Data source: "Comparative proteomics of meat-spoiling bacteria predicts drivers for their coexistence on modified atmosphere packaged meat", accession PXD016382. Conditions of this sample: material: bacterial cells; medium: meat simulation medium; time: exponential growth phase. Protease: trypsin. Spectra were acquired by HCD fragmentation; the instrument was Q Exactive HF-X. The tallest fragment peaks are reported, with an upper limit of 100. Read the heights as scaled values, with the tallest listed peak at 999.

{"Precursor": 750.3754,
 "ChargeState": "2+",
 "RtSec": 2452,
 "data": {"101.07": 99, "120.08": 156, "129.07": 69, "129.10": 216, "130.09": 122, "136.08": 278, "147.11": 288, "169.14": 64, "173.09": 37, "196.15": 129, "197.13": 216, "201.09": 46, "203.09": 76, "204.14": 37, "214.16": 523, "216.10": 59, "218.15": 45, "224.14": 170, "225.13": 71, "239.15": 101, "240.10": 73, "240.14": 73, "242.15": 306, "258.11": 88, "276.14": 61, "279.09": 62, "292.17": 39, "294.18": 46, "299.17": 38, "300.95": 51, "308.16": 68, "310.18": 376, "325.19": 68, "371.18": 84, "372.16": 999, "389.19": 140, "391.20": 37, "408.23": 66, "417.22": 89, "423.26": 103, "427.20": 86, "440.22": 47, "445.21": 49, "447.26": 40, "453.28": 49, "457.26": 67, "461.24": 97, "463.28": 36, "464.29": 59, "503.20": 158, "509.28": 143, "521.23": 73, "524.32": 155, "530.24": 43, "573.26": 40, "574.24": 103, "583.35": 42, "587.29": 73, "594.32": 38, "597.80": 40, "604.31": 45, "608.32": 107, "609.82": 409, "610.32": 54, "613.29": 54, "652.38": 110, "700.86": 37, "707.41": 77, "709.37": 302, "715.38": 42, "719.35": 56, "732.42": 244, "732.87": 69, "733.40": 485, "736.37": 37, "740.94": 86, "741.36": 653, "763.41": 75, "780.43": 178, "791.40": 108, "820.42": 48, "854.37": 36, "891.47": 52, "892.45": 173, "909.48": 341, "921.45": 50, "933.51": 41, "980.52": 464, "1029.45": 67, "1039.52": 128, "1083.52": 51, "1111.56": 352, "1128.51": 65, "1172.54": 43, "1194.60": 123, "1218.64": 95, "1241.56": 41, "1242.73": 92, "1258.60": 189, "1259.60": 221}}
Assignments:
mz,ion
101.07,a1
129.10,y1-H2O
130.09,y1-NH3
136.08,imm. Y
147.11,y1
173.09,internal AE-CO
201.09,internal AE
203.09,internal MA
214.16,a2
224.14,b2-H2O
225.13,b2-NH3
240.10,internal EQ-H2O
242.15,b2
258.11,internal EQ
279.09,internal M(ox)M
292.17,y2-H2O
310.18,y2
325.19,b3-CH4SO
371.18,b3-H2O
372.16,b3-NH3
389.19,b3
423.26,y3
503.20,b4-NH3
524.32,y4
573.26,b5-H2O
652.38,y5
741.36,precursor-H2O^2+
763.41,y6-NH3
780.43,y6
891.47,y7-H2O
892.45,y7-NH3
909.48,y7
980.52,y8
1111.56,y9
1194.60,y10-CH4SO
1241.56,y10-NH3
1258.60,y10
1259.60,y10 13C
Rank 1: QLM(ox)MAEQQTLYK (99%)
Mods: oxidation on M3; Molecular formula: C64H106N16O21S2; Calculated monoisotopic mass: 1498.7160 Da; Intensity explained: 58%; Bond coverage: 10 of 11; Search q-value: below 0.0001; Organism: Leuconostoc gasicomitatum; Stretches of unproven order: Q1-L2